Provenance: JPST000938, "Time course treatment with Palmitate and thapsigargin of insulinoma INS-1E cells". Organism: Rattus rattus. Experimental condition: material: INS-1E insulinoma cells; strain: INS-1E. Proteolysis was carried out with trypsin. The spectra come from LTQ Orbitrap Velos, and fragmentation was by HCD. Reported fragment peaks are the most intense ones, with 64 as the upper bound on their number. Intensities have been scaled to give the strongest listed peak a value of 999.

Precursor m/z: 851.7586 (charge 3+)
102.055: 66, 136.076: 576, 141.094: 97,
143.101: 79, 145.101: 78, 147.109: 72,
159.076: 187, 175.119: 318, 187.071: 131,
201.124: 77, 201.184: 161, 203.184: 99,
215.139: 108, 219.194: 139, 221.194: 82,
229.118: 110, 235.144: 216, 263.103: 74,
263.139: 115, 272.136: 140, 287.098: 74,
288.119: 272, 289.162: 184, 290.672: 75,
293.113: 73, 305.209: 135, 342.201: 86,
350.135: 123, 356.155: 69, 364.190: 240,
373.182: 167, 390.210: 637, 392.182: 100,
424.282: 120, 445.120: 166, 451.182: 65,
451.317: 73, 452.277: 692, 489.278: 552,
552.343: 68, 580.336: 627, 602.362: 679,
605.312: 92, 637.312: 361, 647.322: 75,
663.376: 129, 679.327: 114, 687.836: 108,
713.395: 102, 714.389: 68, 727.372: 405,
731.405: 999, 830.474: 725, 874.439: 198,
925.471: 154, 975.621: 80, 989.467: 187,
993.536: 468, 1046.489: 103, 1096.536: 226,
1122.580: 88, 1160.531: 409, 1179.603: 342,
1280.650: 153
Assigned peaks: 175.119 y1, 289.162 y2, 390.210 y3, 489.278 y4, 602.362 y5, 731.405 y6, 830.474 y7, 993.536 y8, 1122.580 y9, 1179.603 y10, 1280.650 y11, 452.277 b1, 580.336 b2, 727.372 b3, 874.439 b4, 989.467 b5, 1046.489 b6, 1160.531 b7, 272.136 y2-17, 373.182 y3-17, 713.395 y6-18, 663.376 b3-64, 925.471 b5-64, 1096.536 b7-64, 424.282 a1, 552.343 a2, 159.076 TG internal, 187.071 GE internal, 201.124 VT internal, 215.139 IT internal, 229.118 VE internal, 235.144 YV-28 internal, 263.103 FD internal, 263.139 YV internal, 287.098 DGN internal, 288.119 TGE internal, 293.113 EY internal, 342.201 VEL internal, 350.135 GEY internal, 392.182 EYV internal, 451.182 TGEY internal, 102.055 E immonium, 136.076 Y immonium, 305.209 tag ion, 714.389 y6-18 iso1
First choice: (+304.21)-FQM(+15.99)FDGNITGEYVELVTNR
Estimated probability: 0.99
Chemical formula: C106[13C]7H173N28[15N]O36S; Matched intensity: 84%; Backbone bonds with an ion: 18 of 18